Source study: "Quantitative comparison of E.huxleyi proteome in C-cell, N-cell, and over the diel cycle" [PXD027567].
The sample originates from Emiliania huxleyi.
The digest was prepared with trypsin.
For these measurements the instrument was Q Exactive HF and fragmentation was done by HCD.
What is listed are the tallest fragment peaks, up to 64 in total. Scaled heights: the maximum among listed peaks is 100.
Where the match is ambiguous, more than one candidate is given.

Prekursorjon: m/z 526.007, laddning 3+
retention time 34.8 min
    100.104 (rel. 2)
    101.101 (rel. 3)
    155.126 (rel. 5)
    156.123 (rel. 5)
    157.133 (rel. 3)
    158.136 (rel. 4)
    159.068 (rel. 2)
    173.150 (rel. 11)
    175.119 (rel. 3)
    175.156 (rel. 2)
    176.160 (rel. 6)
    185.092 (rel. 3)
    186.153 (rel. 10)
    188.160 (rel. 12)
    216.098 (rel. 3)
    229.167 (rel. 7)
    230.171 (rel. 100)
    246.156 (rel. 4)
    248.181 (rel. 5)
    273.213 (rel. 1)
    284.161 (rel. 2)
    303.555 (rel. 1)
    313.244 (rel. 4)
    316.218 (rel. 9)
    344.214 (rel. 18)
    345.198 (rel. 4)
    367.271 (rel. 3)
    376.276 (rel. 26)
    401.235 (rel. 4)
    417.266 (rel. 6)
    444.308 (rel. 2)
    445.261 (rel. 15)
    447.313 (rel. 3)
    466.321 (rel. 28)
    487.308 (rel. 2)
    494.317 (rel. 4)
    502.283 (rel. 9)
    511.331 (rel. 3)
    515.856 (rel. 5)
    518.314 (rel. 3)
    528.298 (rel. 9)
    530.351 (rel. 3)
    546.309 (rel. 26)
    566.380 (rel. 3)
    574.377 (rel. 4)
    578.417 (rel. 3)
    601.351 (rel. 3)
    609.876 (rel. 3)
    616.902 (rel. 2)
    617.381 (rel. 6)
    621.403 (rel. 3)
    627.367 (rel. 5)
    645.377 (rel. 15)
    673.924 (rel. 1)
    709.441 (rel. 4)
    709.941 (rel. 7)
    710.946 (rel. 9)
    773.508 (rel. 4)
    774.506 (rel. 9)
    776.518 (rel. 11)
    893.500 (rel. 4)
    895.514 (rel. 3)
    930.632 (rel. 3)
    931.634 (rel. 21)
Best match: (tmt)-NTTVPTK(tmt)K(tmt) (confident, 99%)
Mods: a TMT 6/10/11-plex tag on the N-terminus, a TMT 6/10/11-plex tag on K7 and a TMT 6/10/11-plex tag on K8 | Share of listed intensity explained: 60% | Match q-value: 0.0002 | Residues whose order the peaks leave open: P5-T6
Annotated peaks: 376.276 [y1] | 367.271 [y2++] | 931.634 [y4] | 466.321 [y4++] | 515.856 [y5++] | 566.380 [y6++] | 616.902 [y7++] | 344.214 [b1] | 445.261 [b2] | 546.309 [b3] | 645.377 [b4] | 528.298 [b3-H2O] | 627.367 [b4-H2O] | 316.218 [a1] | 417.266 [a2] | 518.314 [a3] | 617.381 [a4] | 230.171 [whole tag]